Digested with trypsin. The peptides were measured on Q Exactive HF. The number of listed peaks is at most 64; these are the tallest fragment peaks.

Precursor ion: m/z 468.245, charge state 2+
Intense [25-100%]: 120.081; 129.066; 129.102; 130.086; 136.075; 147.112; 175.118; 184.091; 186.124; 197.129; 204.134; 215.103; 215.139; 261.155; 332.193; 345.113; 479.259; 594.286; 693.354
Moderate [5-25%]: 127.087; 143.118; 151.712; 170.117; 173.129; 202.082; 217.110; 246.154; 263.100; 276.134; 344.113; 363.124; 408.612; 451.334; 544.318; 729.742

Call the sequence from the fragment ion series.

Precursor at m/z 468.245 and 2+, hence neutral mass 934.475 Da.

In the y series, reading runs from the C-terminus and begins at water plus a proton (19.018):
y1 147.112: +128.094 = K
y2 204.134: +57.022 = G
y3 261.155: +57.021 = G
y4 332.193: +71.038 = A
y5 479.259: +147.066 = F
y6 594.286: +115.027 = D
y7 693.354: +99.068 = V
From the final y ion to the whole peptide (MH+): 242.13 = a gap, perhaps E + L/I, or K + N

Together the steps give [242.13 Da]VDFAGGK, with each open stretch written as its mass.

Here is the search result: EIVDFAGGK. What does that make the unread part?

242.13: EI, 242.127 by calculation
Whole peptide: calculated 934.476 Da, measured 934.475.

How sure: very high, 99%
Explained peaks: {"y1": 147.112, "y2": 204.134, "y3": 261.155, "y4": 332.193, "y5": 479.259, "y6": 594.286, "y7": 693.354, "y1-H2O": 129.102, "y1-NH3": 130.086, "y2-H2O": 186.124, "a2": 215.139, "int. AG": 129.066, "int. VD": 215.103, "int. DF": 263.100, "int. FAG": 276.134, "Imm-F": 120.081}